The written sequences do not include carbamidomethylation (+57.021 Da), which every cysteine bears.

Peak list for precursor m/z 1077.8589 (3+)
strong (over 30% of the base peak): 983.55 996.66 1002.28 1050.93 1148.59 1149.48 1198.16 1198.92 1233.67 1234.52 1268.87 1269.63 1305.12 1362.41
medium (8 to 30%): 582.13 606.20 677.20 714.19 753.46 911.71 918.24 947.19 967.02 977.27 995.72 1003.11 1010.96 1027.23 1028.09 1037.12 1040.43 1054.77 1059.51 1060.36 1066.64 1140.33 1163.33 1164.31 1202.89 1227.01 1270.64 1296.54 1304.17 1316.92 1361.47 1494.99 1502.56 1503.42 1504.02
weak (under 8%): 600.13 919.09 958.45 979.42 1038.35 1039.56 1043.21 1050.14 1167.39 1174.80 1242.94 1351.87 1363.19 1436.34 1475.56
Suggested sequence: LLGPQNAAAVFQAQNSDVQDSPQHNPEQAR selected as M+1 [85%] or other [15%]
Elemental formula: C136H212N44O48
Theoretical neutral mass: 3229.5501 Da
Cleavages seen: 13 of 29
Neutral mass: 3230.555 Da (M+1 peak)
Order not fixed by the main ion series: P4-Q5, N6-A7, F11-Q12, A13-Q14, N15-D20, S21-P22, Q23-H24, P26-R30
Ions assigned: y5 at 600.13; y6 at 714.19; y13++ or b15-H2O++ at 753.46; y16++ at 911.71; y8 at 979.42; y27+++ at 983.55; y28+++ at 1002.28; y18++ at 1010.96; y9-NH3 at 1059.51; y20++ at 1148.59; y10 at 1163.33; y10 iso1 at 1164.31; y21++ at 1198.16; y22++ at 1233.67; y23++ at 1268.87; y25++ at 1361.47; y28++ at 1502.56

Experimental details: Protease for the digest: trypsin. MS2 fragmentation method: CID. The fragment scans are low resolution (about ±0.5 m/z).